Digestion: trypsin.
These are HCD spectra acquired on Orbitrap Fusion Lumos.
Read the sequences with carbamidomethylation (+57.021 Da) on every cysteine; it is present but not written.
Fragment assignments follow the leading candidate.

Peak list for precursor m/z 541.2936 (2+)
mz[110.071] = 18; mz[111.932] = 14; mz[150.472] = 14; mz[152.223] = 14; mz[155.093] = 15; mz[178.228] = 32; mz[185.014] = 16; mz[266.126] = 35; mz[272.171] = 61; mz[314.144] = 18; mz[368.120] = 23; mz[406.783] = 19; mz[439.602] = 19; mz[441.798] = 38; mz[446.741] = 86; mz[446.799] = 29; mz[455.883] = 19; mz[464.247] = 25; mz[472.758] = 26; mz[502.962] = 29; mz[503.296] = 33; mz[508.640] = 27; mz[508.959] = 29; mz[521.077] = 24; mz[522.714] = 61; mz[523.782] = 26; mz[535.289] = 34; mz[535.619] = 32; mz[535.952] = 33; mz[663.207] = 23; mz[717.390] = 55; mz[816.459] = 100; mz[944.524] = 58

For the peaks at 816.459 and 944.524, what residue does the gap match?
The gap amounts to 128.065; the matching residue is glutamine (Q) at residue mass 128.059.

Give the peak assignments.
y(2) +PR = 272.171 | y(6) = 717.390 | y(7) +V = 816.459 | y(8) +Q = 944.524 | y(8)++ = 472.758 | b(2) +HQ = 266.126 | y(8)-NH3++ = 464.247 | imm(H) = 110.071

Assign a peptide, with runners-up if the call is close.
HQVSTKEPR
Assignment confidence: 98%
Other candidates: none in contention

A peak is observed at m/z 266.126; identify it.
At m/z 266.126 the ion is b(2), which denotes the first 2 residues (HQ), charge 1+.